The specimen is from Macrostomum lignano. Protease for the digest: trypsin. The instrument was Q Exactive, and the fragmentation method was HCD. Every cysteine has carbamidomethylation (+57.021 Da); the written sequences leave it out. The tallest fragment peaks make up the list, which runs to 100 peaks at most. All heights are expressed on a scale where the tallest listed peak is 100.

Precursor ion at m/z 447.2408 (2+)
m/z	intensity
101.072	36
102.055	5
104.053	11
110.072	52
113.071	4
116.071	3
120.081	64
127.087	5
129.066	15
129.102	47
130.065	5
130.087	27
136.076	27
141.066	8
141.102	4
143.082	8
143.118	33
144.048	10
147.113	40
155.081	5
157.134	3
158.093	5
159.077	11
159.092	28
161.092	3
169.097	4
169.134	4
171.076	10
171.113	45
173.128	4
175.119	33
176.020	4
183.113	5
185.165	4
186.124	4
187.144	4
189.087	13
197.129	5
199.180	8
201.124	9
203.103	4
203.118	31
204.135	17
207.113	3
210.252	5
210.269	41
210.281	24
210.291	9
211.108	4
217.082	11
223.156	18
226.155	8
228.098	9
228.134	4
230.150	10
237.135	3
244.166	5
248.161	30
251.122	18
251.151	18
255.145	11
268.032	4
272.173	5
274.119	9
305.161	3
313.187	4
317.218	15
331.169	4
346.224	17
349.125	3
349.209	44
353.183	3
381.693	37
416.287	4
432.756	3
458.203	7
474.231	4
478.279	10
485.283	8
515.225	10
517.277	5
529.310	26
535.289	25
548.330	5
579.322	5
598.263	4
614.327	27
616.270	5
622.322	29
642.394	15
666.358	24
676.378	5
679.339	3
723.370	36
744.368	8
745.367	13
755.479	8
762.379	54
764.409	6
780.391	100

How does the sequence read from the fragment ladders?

Precursor m/z = 447.2408, charge = 2+, neutral mass = 892.467 Da.

Series: y; read from: C-terminus; start: water plus a proton (19.018):
y1 147.113: +128.095 = K
y2 248.161: +101.048 = T
y3 349.209: +101.048 = T
y4 535.289: +186.080 = W
y5 622.322: +87.033 = S
y6 723.370: +101.048 = T
y7 780.391: +57.021 = G
From the final y ion to the full peptide (MH+): 113.08 = L/I

The matched peptide is LGTSWTTK, calculated mass 892.465 Da. These steps cannot tell L from I.

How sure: almost certain
Matched peaks: y1-H2O at 129.102, y1-NH3 at 130.087, a2 at 143.118, y1 at 147.113, Imm-W at 159.092, b2 at 171.113, y2-H2O at 230.150, a3 at 244.166, y2 at 248.161, y3 at 349.209, y6-H2O++ at 353.183, y7-H2O++ at 381.693, y4-H2O at 517.277, y4 at 535.289, y5 at 622.322, y6 at 723.370, y7-H2O at 762.379, y7 at 780.391